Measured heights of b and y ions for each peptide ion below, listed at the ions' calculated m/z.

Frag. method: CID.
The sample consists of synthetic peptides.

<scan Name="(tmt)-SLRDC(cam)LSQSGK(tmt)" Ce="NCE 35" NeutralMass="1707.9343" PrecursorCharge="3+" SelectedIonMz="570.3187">
<x>293.6974 317.2022 351.2108 376.2757 430.2863 431.2261 433.2972 487.7682 504.7709 520.3292 531.2842 586.3874 595.3135 638.8295 640.3350 648.3878 667.3402 696.8770 701.4144 735.4199 848.5039 974.5291 1008.5345 1061.5610 1123.5615 1189.6196</x>
<relInt>9 6 72 22 12 28 62 16 6 100 34 9 44 16 3 31 22 19 16 41 12 3 25 6 3 3</relInt>
<label>"b3++" "b1" "b4++" "y1" "b2" "b5++" "y2" "b6++" "y7++" "y3" "b7++" "b3" "b8++" "b9++" "y9++" "y4" "b10++" "y10++" "b4" "y5" "y6" "b6" "y7" "b7" "y8" "b8"</label>
</scan>

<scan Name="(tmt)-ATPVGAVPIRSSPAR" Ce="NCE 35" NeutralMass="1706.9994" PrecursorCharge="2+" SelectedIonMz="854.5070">
<x>301.2073 343.2088 402.2550 430.2408 491.7932 499.3078 517.2729 555.8226 596.3742 598.3762 605.3568 639.8902 653.8831 655.3976 673.3740 683.4062 704.4070 726.4348 731.9326 767.4512 786.4581 825.5032 883.5108 922.5559 982.5792 1035.6400 1053.6163 1110.6378 1191.7411 1209.7062 1278.7732 1306.7590 1365.8052 1407.8066 1462.8579 1533.8950</x>
<relInt>17 7 30 6 2 2 15 2 6 15 2 4 24 9 4 7 20 24 7 41 9 100 13 4 7 7 2 7 11 6 6 22 15 6 2 24</relInt>
<label>"b1" "y3" "b2" "y4" "y9++" "b3" "y5" "y11++" "b10++" "b4" "y12++" "b11++" "y13++" "b5" "y6" "b12++" "y14++" "b6" "b13++" "b14++" "y7" "b7" "y8" "b8" "y9" "b9" "y10" "y11" "b10" "y12" "b11" "y13" "b12" "y14" "b13" "b14"</label>
</scan>

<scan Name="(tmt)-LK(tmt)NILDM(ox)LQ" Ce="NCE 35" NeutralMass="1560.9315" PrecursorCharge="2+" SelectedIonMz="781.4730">
<x>464.3232 520.8652 522.2228 578.3787 651.8964 700.5121 708.4385 927.6392 1040.7233 1155.7501</x>
<relInt>10 10 35 100 75 5 90 10 10 15</relInt>
<label>"b4++" "b5++" "y4" "b6++" "b7++" "b2" "b8++" "b4" "b5" "b6"</label>
</scan>

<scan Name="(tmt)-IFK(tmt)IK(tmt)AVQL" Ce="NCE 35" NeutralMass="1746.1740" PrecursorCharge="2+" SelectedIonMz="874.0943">
<x>343.2543 480.8360 490.3227 629.4366 659.4649 694.9835 702.9708 744.5177 787.5239 808.5469 847.5806 900.6080 960.6647 1257.8658 1317.9225 1388.9596 1404.9343 1488.0281</x>
<relInt>11 2 6 7 59 75 29 100 37 93 26 16 19 10 3 4 23 3</relInt>
<label>"b1" "b4++" "b2" "y7++" "b5++" "b6++" "y8++" "b7++" "y5" "b8++" "b3" "y6" "b4" "y7" "b5" "b6" "y8" "b7"</label>
</scan>

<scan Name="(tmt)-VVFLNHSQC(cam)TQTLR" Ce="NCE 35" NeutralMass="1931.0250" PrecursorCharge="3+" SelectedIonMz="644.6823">
<x>288.2030 329.2386 389.2507 428.3070 470.2843 497.2427 513.8004 517.3093 565.7722 575.3754 577.8296 618.3569 622.7936 688.4595 772.3981 778.3876 802.5024 822.9219 879.4639 906.4462 939.5613 993.4782 1130.5371</x>
<relInt>2 5 10 7 49 5 61 7 32 17 22 22 100 27 15 39 98 2 27 49 10 59 5</relInt>
<label>"y2" "b1" "y3" "b2" "b6++" "y8++" "b7++" "y4" "y9++" "b3" "b8++" "y5" "y10++" "b4" "b11++" "y6" "b5" "b12++" "b13++" "y7" "b6" "y8" "y9"</label>
</scan>

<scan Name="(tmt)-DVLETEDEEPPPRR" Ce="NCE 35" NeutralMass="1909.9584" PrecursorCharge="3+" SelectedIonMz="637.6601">
<x>214.6400 263.1664 311.6928 345.1971 376.2141 428.2728 440.7354 444.2656 498.2489 525.3256 557.3496 562.7702 613.2940 622.3784 677.8153 686.3922 734.3574 751.4210 783.8915 787.4399 868.9307 880.4636 916.4825 1031.5094 1160.5520 1289.5946</x>
<relInt>2 13 100 5 7 9 34 4 15 10 11 3 25 22 1 24 4 1 10 7 28 2 14 35 11 46</relInt>
<label>"y3++" "y4++" "y5++" "b1" "y6++" "y3" "y7++" "b2" "y8++" "y4" "b3" "y9++" "y10++" "y5" "y11++" "b4" "y12++" "y6" "y13++" "b5" "b13++" "y7" "b6" "b7" "b8" "b9"</label>
</scan>

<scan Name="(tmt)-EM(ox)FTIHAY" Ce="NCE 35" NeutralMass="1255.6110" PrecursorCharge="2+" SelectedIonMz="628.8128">
<x>253.1183 359.2128 390.1772 503.2613 506.2482 538.2758 653.3166 754.3643 867.4484 1004.5073</x>
<relInt>2 1 17 100 14 85 1 10 55 5</relInt>
<label>"y2" "b1" "y3" "y4" "b2" "b7++" "b3" "b4" "b5" "b6"</label>
</scan>

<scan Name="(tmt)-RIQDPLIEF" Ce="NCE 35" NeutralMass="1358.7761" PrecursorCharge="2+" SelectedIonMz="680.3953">
<x>295.1288 371.7241 386.2713 408.2129 420.2505 476.7925 499.3554 533.3345 597.8558 618.3497 627.4139 742.4409 952.5778 1065.6617 1194.7043</x>
<relInt>1 28 2 3 1 20 2 56 48 51 5 100 8 12 1</relInt>
<label>"y2" "b4++" "b1" "y3" "b5++" "b6++" "b2" "b7++" "b8++" "y5" "b3" "b4" "b6" "b7" "b8"</label>
</scan>

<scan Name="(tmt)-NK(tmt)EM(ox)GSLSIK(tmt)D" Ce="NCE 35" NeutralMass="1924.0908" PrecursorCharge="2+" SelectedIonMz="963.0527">
<x>344.2131 402.7551 491.3027 561.3049 604.3867 617.8469 661.3629 691.4188 701.4710 717.9050 791.4498 804.5028 830.5136 891.5349 896.5339 948.5563 977.5490 1095.5917 1121.6025 1224.6343 1234.6865 1321.7186 1434.8026</x>
<relInt>4 2 34 6 14 4 4 30 20 8 10 16 86 14 100 18 4 16 6 6 12 8 12</relInt>
<label>"b1" "y5++" "y2" "b6++" "y3" "b7++" "b8++" "y4" "b2" "b9++" "y10++" "y5" "b3" "y6" "b10++" "y7" "b4" "y8" "b6" "y9" "b7" "b8" "b9"</label>
</scan>

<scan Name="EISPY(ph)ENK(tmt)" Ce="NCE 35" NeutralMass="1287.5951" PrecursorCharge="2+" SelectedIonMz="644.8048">
<x>376.2757 480.2255 490.3187 523.7415 580.2835 619.3613 959.4437</x>
<relInt>2 100 2 35 1 2 4</relInt>
<label>"y1" "y5++" "y2" "y6++" "y7++" "y3" "y5"</label>
</scan>

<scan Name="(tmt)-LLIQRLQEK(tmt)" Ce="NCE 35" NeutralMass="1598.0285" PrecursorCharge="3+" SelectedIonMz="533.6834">
<x>188.6415 343.2543 373.7341 376.2757 427.2947 451.7847 456.3383 483.8367 505.3183 515.8140 547.8660 569.4224 572.3560 612.3873 628.8980 633.3769 697.4810 746.4610</x>
<relInt>4 40 4 76 72 8 64 8 76 20 16 88 56 60 100 68 32 56</relInt>
<label>"y1++" "b1" "y4++" "y1" "b5++" "y5++" "b2" "b6++" "y2" "y6++" "b7++" "b3" "y7++" "b8++" "y8++" "y3" "b4" "y4"</label>
</scan>

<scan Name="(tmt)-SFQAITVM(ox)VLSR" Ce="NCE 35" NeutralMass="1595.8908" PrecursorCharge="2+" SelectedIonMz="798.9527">
<x>262.1510 317.2022 375.2350 411.2311 464.2707 474.3035 503.2917 567.3210 592.3292 621.3389 640.8552 663.3663 720.4073 776.4504 821.4550 877.4981 934.5390 976.5665 1005.5761 1123.6019 1133.6348 1222.6703 1280.7031 1335.7544 1422.7864</x>
<relInt>3 22 9 1 28 16 1 1 44 9 5 51 23 100 28 25 20 25 24 13 16 14 20 8 8</relInt>
<label>"y2" "b1" "y3" "y7++" "b2" "y4" "y9++" "y10++" "b3" "y5" "y11++" "b4" "y6" "b5" "y7" "b6" "y8" "b7" "y9" "b8" "y10" "b9" "y11" "b10" "b11"</label>
</scan>

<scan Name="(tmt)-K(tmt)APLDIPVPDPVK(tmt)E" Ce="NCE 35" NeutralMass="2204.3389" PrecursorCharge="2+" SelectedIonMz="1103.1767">
<x>505.3183 506.7975 587.4281 604.3867 658.4652 701.4395 752.9606 868.6021 913.5192 983.6290 1012.5876 1029.6501 1109.6404 1193.7659 1222.7245 1292.8342 1337.7513 1504.9139 1547.8882 1618.9253 1701.0352</x>
<relInt>8 1 17 2 15 94 2 5 24 100 2 14 7 2 32 18 2 51 7 3 1</relInt>
<label>"y2" "y7++" "b1" "y3" "b2" "y4" "b10++" "b4" "y6" "b5" "y7" "b13++" "y8" "b7" "y9" "b8" "y10" "b10" "y12" "y13" "b12"</label>
</scan>